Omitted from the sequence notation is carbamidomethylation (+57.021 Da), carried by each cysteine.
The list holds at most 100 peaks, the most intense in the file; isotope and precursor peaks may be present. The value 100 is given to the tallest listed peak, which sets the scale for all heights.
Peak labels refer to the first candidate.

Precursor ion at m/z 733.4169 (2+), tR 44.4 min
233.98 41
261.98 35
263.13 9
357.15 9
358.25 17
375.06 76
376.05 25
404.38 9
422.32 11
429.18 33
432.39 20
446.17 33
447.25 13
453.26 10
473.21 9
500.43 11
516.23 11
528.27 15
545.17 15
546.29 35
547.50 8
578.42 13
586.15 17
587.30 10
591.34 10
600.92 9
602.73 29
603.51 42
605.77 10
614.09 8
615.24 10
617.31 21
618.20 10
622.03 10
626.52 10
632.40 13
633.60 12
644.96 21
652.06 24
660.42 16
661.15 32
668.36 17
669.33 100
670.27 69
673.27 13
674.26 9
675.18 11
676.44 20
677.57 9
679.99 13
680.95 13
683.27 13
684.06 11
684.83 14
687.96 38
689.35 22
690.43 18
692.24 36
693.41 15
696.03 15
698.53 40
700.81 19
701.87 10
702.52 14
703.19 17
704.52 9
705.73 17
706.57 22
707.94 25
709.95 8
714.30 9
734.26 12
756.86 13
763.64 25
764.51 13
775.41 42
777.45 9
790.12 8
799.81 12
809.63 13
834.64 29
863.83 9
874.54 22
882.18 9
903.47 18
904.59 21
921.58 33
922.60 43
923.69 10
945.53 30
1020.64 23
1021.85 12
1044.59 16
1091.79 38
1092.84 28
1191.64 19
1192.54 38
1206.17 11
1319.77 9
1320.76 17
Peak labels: 422.32 = y3 +FKK | 578.42 = y4 +R | 692.24 = y5 +N | 763.64 = y6 +A | 834.64 = y7 +A | 921.58 = y8 +S | 1020.64 = y9 +V | 1091.79 = y10 +A | 546.29 = y10²⁺ | 676.44 = y12²⁺ +FI | 261.98 = b2 +NF | 375.06 = b3 +I | 446.17 = b4 +A | 545.17 = b5 +V | 632.40 = b6 +S | 1044.59 = b10 | 1191.64 = b11 +F | 1319.77 = b12 +K | 357.15 = b3-H2O | 358.25 = b3-NH3 | 429.18 = b4-NH3 | 528.27 = b5-NH3 | 615.24 = b6-NH3 | 233.98 = a2 | 376.05 = b3 M+1 | 447.25 = b4 M+1 | 693.41 = y5 M+1 | 764.51 = y6 M+1 | 1092.84 = y10 M+1
First choice: NFIAVSAANRFKK, probability 99%
PTMs: none
Formula: C67H108N20O17
Calculated monoisotopic mass: 1464.8201 Da
Error: -0.6 ppm
Bond coverage: 12 of 12
Taxon: Homo sapiens
Residues whose order the peaks leave open: none

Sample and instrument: The sample was prepared from Homo sapiens. The proteins had been digested by trypsin. MS2 spectra: CID, acquired on LTQ Orbitrap Elite. The fragment scans are low resolution (about ±0.5 m/z).